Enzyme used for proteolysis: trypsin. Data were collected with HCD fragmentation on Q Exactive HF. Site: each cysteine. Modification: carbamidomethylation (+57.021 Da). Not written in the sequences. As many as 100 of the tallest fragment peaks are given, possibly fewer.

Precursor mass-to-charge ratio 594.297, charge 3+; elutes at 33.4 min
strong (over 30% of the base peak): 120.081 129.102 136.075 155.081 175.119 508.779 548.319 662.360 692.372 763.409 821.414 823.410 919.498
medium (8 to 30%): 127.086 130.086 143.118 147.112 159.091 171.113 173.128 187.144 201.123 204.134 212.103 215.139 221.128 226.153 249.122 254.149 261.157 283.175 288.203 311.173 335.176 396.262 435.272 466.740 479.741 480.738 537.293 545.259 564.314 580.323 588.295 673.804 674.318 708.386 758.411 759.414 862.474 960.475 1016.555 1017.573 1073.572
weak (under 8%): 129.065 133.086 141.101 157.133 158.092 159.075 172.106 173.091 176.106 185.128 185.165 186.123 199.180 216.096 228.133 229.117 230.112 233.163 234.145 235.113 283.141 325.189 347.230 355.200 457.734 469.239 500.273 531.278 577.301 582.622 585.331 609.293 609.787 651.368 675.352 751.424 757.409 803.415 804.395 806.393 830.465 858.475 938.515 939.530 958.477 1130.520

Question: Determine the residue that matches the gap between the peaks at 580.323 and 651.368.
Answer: Measured gap 71.045 versus residue mass 71.037: a match to alanine (A).

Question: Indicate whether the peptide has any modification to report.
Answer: Yes, record deamidation on N7.

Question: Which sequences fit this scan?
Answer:
* RFYLAGN[+0.9840]HEQEFLR 99%

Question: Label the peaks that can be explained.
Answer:
175.119 → y1
288.203 → y2
435.272 → y3
564.314 → y4
692.372 → y5
821.414 → y6
958.477 → y7
479.741 → y7^2+
1130.520 → y9
580.323 → b4
651.368 → b5
708.386 → b6
823.410 → b7
960.475 → b8
480.738 → b8^2+
545.259 → b9^2+
609.293 → b10^2+
673.804 → b11^2+
158.092 → y1-NH3
675.352 → y5-NH3
803.415 → y6-H2O
804.395 → y6-NH3
806.393 → b7-NH3
588.295 → precursor-H2O^3+
120.081 → imm F
136.075 → imm Y

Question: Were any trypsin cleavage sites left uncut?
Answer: 1 left uncut: after R1.